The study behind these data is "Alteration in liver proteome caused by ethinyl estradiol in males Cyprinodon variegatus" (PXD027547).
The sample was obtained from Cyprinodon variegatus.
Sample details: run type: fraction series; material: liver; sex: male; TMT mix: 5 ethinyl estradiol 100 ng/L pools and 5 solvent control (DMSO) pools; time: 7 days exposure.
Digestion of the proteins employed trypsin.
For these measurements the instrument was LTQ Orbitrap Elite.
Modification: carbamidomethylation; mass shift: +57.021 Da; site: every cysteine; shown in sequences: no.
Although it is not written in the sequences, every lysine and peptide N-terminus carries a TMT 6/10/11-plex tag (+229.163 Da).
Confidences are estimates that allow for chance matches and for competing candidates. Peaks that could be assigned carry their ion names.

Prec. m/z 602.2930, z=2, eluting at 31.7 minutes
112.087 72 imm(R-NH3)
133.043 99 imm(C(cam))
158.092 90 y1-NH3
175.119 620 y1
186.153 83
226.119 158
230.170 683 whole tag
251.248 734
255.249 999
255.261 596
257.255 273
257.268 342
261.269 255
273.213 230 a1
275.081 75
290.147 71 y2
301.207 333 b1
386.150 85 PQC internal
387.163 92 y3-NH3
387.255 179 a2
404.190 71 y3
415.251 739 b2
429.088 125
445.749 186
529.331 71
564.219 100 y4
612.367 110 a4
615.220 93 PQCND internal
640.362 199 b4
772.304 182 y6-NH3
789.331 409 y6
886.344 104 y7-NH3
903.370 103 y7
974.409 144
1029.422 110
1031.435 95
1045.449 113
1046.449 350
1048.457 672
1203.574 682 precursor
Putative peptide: ANPQCNDR, confident
Precursor error: +4.1 ppm
Explained intensity: 50%
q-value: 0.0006